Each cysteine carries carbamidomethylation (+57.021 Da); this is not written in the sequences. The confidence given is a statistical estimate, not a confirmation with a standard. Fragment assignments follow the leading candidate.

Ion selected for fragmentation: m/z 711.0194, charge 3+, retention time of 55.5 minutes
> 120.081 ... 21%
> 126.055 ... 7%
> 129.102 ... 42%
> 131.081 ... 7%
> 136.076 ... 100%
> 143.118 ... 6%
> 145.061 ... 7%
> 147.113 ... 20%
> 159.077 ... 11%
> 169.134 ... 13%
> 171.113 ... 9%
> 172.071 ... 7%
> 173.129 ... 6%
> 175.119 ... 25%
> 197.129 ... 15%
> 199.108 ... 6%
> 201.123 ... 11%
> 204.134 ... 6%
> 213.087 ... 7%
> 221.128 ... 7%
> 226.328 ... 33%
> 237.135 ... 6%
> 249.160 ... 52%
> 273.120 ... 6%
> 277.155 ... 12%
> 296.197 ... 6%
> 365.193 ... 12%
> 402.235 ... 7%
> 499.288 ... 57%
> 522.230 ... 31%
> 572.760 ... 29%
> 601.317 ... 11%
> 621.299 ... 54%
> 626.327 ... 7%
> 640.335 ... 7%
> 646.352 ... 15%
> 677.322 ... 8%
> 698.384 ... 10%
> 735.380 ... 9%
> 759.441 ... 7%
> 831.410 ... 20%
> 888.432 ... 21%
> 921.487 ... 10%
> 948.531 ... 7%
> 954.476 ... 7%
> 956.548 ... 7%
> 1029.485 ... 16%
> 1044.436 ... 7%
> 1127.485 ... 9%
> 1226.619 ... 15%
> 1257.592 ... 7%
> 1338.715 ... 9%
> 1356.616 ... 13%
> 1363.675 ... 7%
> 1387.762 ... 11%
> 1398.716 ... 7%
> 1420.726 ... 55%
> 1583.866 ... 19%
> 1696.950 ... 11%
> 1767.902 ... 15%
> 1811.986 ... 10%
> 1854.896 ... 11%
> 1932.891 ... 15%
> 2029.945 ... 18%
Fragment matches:
mz,ion
136.076,Imm-Y
499.288,y5
249.160,a2
129.102,y1-H2O
147.113,y1
365.193,int. GGLH
277.155,b2
1854.896,y18
698.384,y7
1338.715,y13
402.235,y4
948.531,y9
204.134,y2
Call: LYSGDQEYGGLHIAQPPTGK [highly likely]
Mods: none
Elemental formula: C95H143N25O31
Precursor mass error: -0.8 ppm
Backbone bonds with an ion: 8 of 19
From protein: UBX domain-containing protein 2B (Ubxn2b, P0C627)
Taxon: Rattus norvegicus
Neutral mass: 2130.036 Da
Residues the ladder does not order: L1-Y2, S3-E7, Y8-L11, H12-I13, A14-Q15, P17-T18

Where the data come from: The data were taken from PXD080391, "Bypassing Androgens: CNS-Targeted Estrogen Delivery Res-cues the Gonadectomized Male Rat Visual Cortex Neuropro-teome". The biological material was derived from Rattus norvegicus. Recorded for this sample: strain: Brown Norway; material: visual cortex; treatment: orchiectomy. Digested with trypsin. Acquisition was done on Orbitrap Exploris 480.